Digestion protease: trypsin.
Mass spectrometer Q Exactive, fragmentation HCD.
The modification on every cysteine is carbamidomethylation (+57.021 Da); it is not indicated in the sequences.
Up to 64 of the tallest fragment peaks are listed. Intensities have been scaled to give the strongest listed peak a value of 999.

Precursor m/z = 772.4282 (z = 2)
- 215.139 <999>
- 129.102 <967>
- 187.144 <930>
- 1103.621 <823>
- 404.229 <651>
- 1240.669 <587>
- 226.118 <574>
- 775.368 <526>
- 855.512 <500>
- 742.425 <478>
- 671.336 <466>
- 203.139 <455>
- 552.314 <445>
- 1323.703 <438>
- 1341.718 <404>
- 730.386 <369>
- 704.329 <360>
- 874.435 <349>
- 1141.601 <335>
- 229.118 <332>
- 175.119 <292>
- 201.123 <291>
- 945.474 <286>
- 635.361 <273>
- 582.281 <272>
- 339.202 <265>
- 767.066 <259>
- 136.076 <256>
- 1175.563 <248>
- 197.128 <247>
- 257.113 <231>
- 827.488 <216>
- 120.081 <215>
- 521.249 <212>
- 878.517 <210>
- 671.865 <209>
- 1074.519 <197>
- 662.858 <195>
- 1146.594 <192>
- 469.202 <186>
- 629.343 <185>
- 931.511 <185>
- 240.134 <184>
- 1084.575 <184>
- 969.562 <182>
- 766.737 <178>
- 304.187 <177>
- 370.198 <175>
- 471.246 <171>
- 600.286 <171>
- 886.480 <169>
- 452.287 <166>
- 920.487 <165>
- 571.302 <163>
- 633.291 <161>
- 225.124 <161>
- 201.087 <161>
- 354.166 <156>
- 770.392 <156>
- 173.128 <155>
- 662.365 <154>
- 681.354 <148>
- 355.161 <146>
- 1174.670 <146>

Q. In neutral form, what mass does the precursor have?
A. It is 1542.842 Da, since (m/z − 1.00728) × 2 gives that value.

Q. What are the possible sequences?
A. KFGAPQIINDGVTIA (prob. 99%)

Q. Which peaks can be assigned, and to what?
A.
120.081	imm(F)
203.139	y2
226.118	internal GAP
304.187	y3
339.202	internal PQI
404.229	b4
452.287	internal PQII
571.302	b11^2
629.343	b6
662.365	b13-H2O^2
671.336	y7-H2O
681.354	internal PQIIND
742.425	b7
855.512	b8
969.562	b9
1084.575	b10
1141.601	b11
1240.669	b12
1323.703	b13-H2O
1341.718	b13